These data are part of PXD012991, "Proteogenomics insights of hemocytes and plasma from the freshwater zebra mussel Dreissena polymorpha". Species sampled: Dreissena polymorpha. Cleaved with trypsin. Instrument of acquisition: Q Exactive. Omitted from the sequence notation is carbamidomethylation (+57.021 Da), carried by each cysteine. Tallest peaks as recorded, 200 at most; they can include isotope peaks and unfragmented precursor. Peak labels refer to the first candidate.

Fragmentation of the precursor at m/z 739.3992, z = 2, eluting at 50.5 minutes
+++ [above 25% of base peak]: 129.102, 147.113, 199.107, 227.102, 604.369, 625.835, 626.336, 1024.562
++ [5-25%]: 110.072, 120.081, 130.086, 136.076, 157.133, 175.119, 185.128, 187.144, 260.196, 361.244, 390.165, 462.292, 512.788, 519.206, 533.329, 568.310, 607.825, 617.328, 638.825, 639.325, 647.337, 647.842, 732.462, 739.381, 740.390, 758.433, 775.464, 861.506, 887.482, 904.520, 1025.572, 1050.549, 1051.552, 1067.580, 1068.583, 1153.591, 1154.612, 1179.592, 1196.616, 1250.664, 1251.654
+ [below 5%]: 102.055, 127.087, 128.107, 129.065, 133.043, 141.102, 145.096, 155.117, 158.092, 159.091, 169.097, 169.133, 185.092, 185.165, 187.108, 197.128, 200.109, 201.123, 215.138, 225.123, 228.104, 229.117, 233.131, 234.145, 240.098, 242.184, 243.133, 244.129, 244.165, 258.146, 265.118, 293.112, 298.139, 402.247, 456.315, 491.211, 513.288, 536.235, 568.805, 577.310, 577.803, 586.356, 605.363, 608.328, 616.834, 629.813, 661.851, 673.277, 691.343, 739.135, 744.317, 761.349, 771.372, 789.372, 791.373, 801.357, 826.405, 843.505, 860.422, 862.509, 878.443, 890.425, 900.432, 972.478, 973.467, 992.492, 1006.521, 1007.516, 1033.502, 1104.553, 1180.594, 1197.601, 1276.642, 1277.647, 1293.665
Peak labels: none
Candidate: unknown
Measured neutral mass: 1476.784 Da